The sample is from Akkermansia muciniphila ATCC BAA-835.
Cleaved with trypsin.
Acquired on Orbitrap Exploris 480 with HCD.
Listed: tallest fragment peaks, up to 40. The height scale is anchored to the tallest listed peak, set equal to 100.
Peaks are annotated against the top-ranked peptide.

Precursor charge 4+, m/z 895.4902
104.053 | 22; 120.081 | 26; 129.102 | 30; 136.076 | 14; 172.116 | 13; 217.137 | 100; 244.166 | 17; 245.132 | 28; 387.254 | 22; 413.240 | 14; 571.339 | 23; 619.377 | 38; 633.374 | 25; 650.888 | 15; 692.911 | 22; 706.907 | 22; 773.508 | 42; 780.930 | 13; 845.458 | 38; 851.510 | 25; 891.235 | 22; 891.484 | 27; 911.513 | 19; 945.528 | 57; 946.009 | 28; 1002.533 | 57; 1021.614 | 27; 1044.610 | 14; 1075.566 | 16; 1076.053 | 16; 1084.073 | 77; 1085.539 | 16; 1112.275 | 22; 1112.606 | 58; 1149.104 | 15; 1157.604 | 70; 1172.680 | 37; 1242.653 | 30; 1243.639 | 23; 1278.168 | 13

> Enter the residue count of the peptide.
Residue count: 32.

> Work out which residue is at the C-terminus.
Residue: lysine (K).

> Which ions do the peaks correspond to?
  244.17 y2 +PK
  773.51 y6
  387.25 y6^2
  1044.61 y9 +VGD
  1172.68 y11 +GA
  650.89 y12^2 +K
  780.93 y14^2 +ME
  1002.53 y18^2
  1084.07 y19^2 +Y
  1157.60 y20^2 +F
  1242.65 y22^2 +GL
  1278.17 y23^2 +A
  1112.28 y30^3
  245.13 b2 +MI
  571.34 b5 +GLR
  911.51 b8 +PKD
  633.37 b12^2
  706.91 b13^2 +F
  845.46 b15^2 +YN
  945.53 b17^2 +TV
  1075.57 b19^2 +EM
  1112.61 b30^3
  129.10 y1-H2O
  1149.10 y20-NH3^2
  217.14 a2
  891.24 parent-NH3^4
  104.05 immonium M
  120.08 immonium F
  136.08 immonium Y
  891.48 parent-NH3^4 iso1

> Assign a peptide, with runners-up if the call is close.
MIGLRPKDIAGLFYNTVEMEKGAVGDIRIFPK
Reliability: firm

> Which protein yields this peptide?
RNA helicase (Amuc_0452, B2UNH8), residues 477 to 508.